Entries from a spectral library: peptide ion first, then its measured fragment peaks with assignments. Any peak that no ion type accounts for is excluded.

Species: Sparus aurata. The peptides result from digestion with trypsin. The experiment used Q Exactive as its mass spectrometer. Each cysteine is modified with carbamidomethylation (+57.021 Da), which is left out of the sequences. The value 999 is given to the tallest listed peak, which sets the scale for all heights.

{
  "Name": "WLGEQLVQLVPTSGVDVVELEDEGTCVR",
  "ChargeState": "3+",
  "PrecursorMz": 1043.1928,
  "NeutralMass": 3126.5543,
  "ions": [[215.138, 140, "int(EL-CO)"], [225.121, 85, "int(EL-H2O)"], [228.133, 173, "int(VQ)"], [229.117, 140, "int(VE)"], [242.148, 95, "int(QL)"], [243.132, 74, "int(EL)"], [245.075, 152, "int(ED)"], [268.127, 93, "int(PTS-H2O)"], [272.173, 76, "a2"], [274.186, 144, "y2"], [286.138, 99, "int(PTS)"], [315.127, 118, "int(GEQ)"], [341.216, 166, "int(QLV)"], [343.159, 155, "int(PTSG)"], [359.153, 129, "int(SGVD)"], [428.208, 129, "int(LGEQ)"], [434.214, 291, "y3"], [442.227, 194, "int(PTSGV)"], [486.231, 80, "b4"], [535.261, 203, "y4"], [557.252, 999, "int(PTSGVD)"], [592.281, 595, "y5"], [614.290, 88, "b5"], [703.316, 77, "y6-H2O"], [721.324, 649, "y6"], [727.371, 165, "b6"], [826.438, 341, "b7"], [836.350, 731, "y7"], [937.472, 96, "b8-NH3"], [947.378, 170, "y8-H2O"], [954.497, 302, "b8"], [965.392, 974, "y8"], [972.453, 71, "y18-H2O++"], [981.453, 286, "y18++"], [1039.586, 71, "a9"], [1050.556, 149, "b9-NH3"], [1067.579, 560, "b9"], [1078.475, 777, "y9"], [1148.633, 70, "b10-H2O"], [1149.630, 145, "b10-NH3"], [1166.647, 841, "b10"], [1189.500, 217, "y10-H2O"], [1207.516, 997, "y10"], [1288.570, 78, "y11-H2O"], [1306.585, 799, "y11"], [1405.646, 171, "y12"], [1520.678, 452, "y13"], [1961.900, 234, "y18"]]
}
Confidence in the match: 0.99

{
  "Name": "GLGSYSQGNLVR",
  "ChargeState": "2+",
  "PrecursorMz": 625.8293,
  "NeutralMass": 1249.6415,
  "ions": [[87.056, 86, "immonium N"], [101.071, 393, "immonium Q"], [136.075, 999, "immonium Y"], [143.117, 796, "a2"], [171.112, 441, "b2"], [175.118, 362, "y1"], [200.139, 68, "a3"], [228.133, 186, "b3"], [240.134, 62, "int(LGS-H2O)"], [258.144, 89, "int(LGS)"], [274.187, 77, "y2"], [297.155, 117, "b4-H2O"], [558.333, 401, "y5"], [669.365, 59, "y6-NH3"], [686.391, 186, "y6"], [773.422, 746, "y7"], [936.484, 316, "y8"], [1023.524, 117, "y9"], [1080.537, 338, "y10"]]
}
Confidence in the match: 0.99

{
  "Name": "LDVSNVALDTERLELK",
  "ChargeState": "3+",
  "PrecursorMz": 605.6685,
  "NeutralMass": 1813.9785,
  "ions": [[129.102, 999, "y1-H2O"], [130.086, 365, "y1-NH3"], [147.112, 701, "y1"], [201.123, 800, "a2"], [229.118, 901, "b2"], [242.185, 78, "y2-H2O"], [260.196, 463, "y2"], [283.139, 124, "int(VSN-H2O)"], [284.123, 225, "int(DVS-H2O)"], [285.155, 96, "int(NVA)"], [301.149, 435, "int(VSN)"], [302.133, 88, "int(DVS)"], [328.186, 104, "b3"], [372.187, 196, "int(SNVA)"], [397.207, 78, "b4-H2O"], [416.176, 98, "int(DVSN)"], [558.815, 134, "y9++"], [594.333, 362, "y10++"], [643.866, 240, "y11++"], [658.422, 79, "y5"], [700.888, 190, "y12++"], [744.405, 509, "y13++"], [793.939, 332, "y14++"], [842.944, 72, "y15-NH3++"], [851.453, 218, "y15++"], [888.511, 332, "y7"], [1003.538, 592, "y8"], [1099.595, 94, "y9-NH3"], [1116.622, 515, "y9"], [1187.658, 796, "y10"], [1286.728, 105, "y11"]]
}
Confidence in the match: 0.99

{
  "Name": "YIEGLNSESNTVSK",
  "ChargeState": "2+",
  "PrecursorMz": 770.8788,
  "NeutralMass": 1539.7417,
  "ions": [[129.102, 423, "y1-H2O"], [130.086, 111, "y1-NH3"], [136.075, 659, "immonium Y"], [147.112, 203, "y1"], [169.096, 27, "int(VS-H2O)"], [171.112, 48, "int(GL)"], [187.070, 42, "int(EG)"], [187.107, 25, "int(VS)"], [201.122, 23, "int(TV)"], [202.082, 36, "int(NS)"], [215.138, 42, "int(IE-CO)"], [216.133, 24, "y2-H2O"], [228.133, 37, "int(LN)"], [234.144, 175, "y2"], [243.133, 57, "int(IE)"], [249.158, 999, "a2"], [277.153, 291, "b2"], [282.144, 25, "int(IEG-H2O)"], [297.153, 22, "int(LNS-H2O)"], [300.154, 104, "int(IEG)"], [315.165, 55, "int(LNS)"], [333.211, 54, "y3"], [406.194, 55, "b3"], [434.262, 29, "y4"], [435.222, 25, "a4"], [463.215, 117, "b4"], [548.305, 77, "y5"], [635.333, 135, "y6"], [746.363, 20, "y7-H2O"], [761.865, 40, "p-H2O++"], [764.370, 67, "y7"], [851.405, 177, "y8"], [947.432, 31, "y9-H2O"], [948.423, 63, "y9-NH3"], [965.449, 312, "y9"], [1078.523, 39, "y10"], [1135.553, 231, "y11"], [1246.574, 53, "y12-H2O"], [1247.584, 61, "y12-H2O isotope"], [1264.594, 289, "y12"]]
}
Confidence in the match: 0.99

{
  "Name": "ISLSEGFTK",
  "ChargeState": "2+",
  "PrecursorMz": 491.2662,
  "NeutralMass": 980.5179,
  "ions": [[74.060, 45, "immonium T"], [84.045, 77, "immonium E-H2O"], [84.081, 212, "immonium K-NH3"], [86.097, 999, "immonium L/I"], [101.107, 21, "immonium K"], [102.055, 58, "immonium E"], [120.080, 166, "immonium F"], [129.102, 195, "y1-H2O"], [130.086, 70, "y1-NH3"], [147.112, 137, "y1"], [173.128, 150, "a2"], [183.112, 58, "b2-H2O"], [201.122, 131, "b2"], [248.159, 39, "y2"], [274.102, 13, "int(SEG)"], [296.196, 13, "b3-H2O"], [395.226, 12, "y3"], [452.248, 29, "y4"], [581.290, 16, "y5"], [668.322, 59, "y6"], [781.406, 52, "y7"], [850.423, 13, "y8-H2O"], [868.437, 59, "y8"]]
}
Confidence in the match: 0.99